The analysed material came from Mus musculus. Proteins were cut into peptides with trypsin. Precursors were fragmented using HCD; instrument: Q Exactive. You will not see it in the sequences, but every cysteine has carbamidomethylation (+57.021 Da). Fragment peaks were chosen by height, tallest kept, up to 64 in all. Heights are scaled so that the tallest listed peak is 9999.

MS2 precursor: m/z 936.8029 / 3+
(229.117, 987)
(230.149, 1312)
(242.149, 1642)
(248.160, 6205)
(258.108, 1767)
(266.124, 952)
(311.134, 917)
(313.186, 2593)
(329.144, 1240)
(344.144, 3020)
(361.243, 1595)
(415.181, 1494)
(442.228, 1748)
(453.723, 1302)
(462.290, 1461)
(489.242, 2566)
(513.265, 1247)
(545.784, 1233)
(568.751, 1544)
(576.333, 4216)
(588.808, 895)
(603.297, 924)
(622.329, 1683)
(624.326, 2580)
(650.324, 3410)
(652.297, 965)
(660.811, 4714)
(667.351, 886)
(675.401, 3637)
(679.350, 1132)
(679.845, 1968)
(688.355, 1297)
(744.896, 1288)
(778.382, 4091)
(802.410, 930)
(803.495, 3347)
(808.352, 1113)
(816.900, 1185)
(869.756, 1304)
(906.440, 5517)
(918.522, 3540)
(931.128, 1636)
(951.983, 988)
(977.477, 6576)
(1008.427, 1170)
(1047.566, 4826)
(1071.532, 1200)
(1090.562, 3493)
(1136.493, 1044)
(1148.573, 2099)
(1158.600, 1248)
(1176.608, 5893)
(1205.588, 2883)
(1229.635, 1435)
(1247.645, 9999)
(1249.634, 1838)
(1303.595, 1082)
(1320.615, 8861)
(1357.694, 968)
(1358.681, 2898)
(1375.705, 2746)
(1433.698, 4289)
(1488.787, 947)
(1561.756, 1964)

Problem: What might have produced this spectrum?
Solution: {"ALQEAHQQALDDLQAEEDKVNTLTK": "99%"}

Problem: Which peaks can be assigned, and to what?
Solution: internal-LD at 229.117, y2-H2O at 230.149, internal-LQ at 242.149, y2 at 248.160, internal-QE at 258.108, internal-HQ at 266.124, internal-QEA-H2O at 311.134, b3 at 313.186, internal-QEA at 329.144, internal-LDD at 344.144, y3 at 361.243, internal-ALDD at 415.181, b4 at 442.228, b8^2 at 453.723, y4 at 462.290, b9^2 at 489.242, b5 at 513.265, b10^2 at 545.784, y5 at 576.333, y10^2 at 588.808, b11^2 at 603.297, a6 at 622.329, y11^2 at 624.326, b6 at 650.324, b12-NH3^2 at 652.297, b12^2 at 660.811, y6 at 675.401, y12-H2O^2 at 679.350, y12-NH3^2 at 679.845, y12^2 at 688.355, y13^2 at 744.896, b7 at 778.382, y14^2 at 802.410, y7 at 803.495, b15^2 at 816.900, b8 at 906.440, y8 at 918.522, p-NH3^3 at 931.128, y17^2 at 951.983, b9 at 977.477, y9 at 1047.566, y19-NH3^2 at 1071.532, b10 at 1090.562, y20^2 at 1148.573, y10-H2O at 1158.600, y10 at 1176.608, b11 at 1205.588, y11-H2O at 1229.635, y11 at 1247.645, b12-NH3 at 1303.595, b12 at 1320.615, y12-H2O at 1357.694, y12-NH3 at 1358.681, y12 at 1375.705, b13 at 1433.698, y13 at 1488.787, b14 at 1561.756

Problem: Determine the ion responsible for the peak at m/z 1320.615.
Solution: You are looking at b12 at m/z 1320.615, which corresponds to the first 12 residues (ALQEAHQQALDD), charge 1+.

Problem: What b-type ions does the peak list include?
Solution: b3, b4, b5, b6, b7, b8, b9, b10, b11, b12, b13, b14 and b15.

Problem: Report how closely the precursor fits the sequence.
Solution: m/z (calc) = 936.8052; error = -2.4 ppm.

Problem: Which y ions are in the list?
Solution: y2, y3, y4, y5, y6, y7, y8, y9, y10, y11, y12, y13, y14, y17 and y20.